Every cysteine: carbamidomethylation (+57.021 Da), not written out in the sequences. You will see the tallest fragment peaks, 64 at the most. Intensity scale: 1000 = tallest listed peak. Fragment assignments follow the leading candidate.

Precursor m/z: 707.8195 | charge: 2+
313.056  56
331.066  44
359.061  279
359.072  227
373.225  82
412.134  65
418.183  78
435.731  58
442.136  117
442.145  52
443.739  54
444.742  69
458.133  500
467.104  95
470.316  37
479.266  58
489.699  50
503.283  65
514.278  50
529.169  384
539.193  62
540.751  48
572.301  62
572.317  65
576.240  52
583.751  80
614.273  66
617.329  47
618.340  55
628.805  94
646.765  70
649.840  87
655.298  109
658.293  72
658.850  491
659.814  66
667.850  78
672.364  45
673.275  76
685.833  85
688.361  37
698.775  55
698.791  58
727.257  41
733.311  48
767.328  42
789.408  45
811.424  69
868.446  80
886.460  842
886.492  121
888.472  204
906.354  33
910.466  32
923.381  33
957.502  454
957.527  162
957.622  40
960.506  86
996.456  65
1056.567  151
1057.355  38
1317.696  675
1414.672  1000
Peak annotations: 503.28 [y4+] | 617.33 [y5+ +N] | 688.36 [y6+ +A] | 789.41 [y7+ +T] | 886.46 [y8+ +P] | 443.74 [y8++] | 957.50 [y9+ +A] | 1056.57 [y10+ +V] | 359.06 [b2+ +DY[Phospho]] | 458.13 [b3+ +V] | 529.17 [b4+ +A] | 727.26 [b6+ +PT] | 868.45 [y8-H2O+] | 331.07 [a2+]
What it could be:
- DY[Phospho]VAPTANLDQK	almost certain
Mods: phosphorylation on Y2
Backbone bonds with an ion: 7 of 11
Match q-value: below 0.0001
Measured neutral mass: 1413.624 Da
Stretches of unproven order: D1-Y2, L9-K12

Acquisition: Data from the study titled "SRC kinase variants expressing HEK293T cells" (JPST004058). Sample organism: Homo sapiens. Conditions of this sample: strain: HEK293T; material: cell lysate; extract: TiO2 phosphopeptide enrichment. Protease for the digest: trypsin.